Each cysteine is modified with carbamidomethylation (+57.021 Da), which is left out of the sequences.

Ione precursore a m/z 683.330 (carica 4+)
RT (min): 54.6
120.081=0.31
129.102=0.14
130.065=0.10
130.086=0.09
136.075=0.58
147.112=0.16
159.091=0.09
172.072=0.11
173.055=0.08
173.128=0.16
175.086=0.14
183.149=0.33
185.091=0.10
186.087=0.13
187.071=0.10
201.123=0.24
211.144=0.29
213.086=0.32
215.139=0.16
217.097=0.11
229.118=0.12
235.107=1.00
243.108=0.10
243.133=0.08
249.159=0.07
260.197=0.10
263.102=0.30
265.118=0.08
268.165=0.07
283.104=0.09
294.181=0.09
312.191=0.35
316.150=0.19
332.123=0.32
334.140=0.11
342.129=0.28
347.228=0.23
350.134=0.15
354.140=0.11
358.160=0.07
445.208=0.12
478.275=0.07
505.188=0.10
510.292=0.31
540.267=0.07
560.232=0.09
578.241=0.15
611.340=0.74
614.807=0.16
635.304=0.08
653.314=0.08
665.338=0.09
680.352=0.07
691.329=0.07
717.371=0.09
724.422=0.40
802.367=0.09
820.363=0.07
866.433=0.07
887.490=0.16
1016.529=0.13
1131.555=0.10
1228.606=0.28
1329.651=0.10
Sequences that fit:
* DFSLDLEADGQPLTPDEYLTYSLK: almost certain, 99%
PTMs: none
Chemical formula: C123H184N26O44
Source protein: Guanylate-binding protein 1 (GBP1, P32455)
Taxon: Homo sapiens
Precursor neutral mass: 2729.291 Da
Marked peaks: imm F at 120.08, y(1)-H2O at 129.10, y(1)-NH3 at 130.09, imm Y at 136.08, y(1) at 147.11, internal DG at 173.06, internal SL-CO at 173.13, internal PL-CO at 183.15, internal PD-CO at 185.09, internal GQ at 186.09, internal AD at 187.07, internal SL at 201.12, internal PL at 211.14, internal PD at 213.09, internal LT at 215.14, internal LD at 229.12, a(2) at 235.11, internal LE at 243.13, y(2) at 260.20, b(2) at 263.10, internal TY at 265.12, internal PLT-H2O at 294.18, internal PLT at 312.19, internal SLD at 316.15, b(3)-H2O at 332.12, internal PDE at 342.13, y(3) at 347.23, b(3) at 350.13, internal DLE at 358.16, b(4)-H2O at 445.21, y(4) at 510.29, b(5)-H2O at 560.23, b(5) at 578.24, y(5) at 611.34, y(10)^2 at 614.81, internal PLTPDE at 653.31, b(6) at 691.33, y(6) at 724.42, b(7)-H2O at 802.37, y(7) at 887.49, y(8) at 1016.53, y(9) at 1131.56, y(10) at 1228.61, y(11) at 1329.65

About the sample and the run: The sample under study is from Homo sapiens. Protease: trypsin. The peptide ions were fragmented by HCD.